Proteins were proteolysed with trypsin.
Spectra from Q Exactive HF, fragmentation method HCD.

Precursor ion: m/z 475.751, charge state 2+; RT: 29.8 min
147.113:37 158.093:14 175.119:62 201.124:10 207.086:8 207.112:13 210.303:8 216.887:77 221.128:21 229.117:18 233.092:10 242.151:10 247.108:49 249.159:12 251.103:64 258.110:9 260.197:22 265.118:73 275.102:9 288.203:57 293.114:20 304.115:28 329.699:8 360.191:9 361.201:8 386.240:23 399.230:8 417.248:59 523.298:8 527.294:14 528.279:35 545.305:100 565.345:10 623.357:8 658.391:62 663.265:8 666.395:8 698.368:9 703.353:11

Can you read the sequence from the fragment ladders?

Given a precursor m/z of 475.751 and a charge of 2+, the neutral mass equals 949.487 Da.

y ladder, read from the C-terminal end, beginning with water plus a proton (19.018):
y1 175.119: +156.101 = R
y2 288.203: +113.084 = L/I
y3 417.248: +129.045 = E
y4 545.305: +128.057 = Q
y5 658.391: +113.086 = L/I
From the last y ion up to MH+: 292.10 = a gap that fits E + Y (order open)

That gives [gap 292.10]LQELR; these steps do not settle the rest. I and L are not distinguished.

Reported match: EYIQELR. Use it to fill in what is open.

EY weighs 292.106, for the gap of 292.10.
The whole peptide comes to 949.487 Da, against 949.487 measured.

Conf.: 0.99
Peak assignments: y1-NH3 (158.093); y1 (175.119); int(IQ) (242.151); int(QE) (258.110); a2 (265.118); b2-H2O (275.102); y2 (288.203); b2 (293.114); y5++ (329.699); y3-H2O (399.230); y3 (417.248); y4-H2O (527.294); y4-NH3 (528.279); y4 (545.305); y5 (658.391)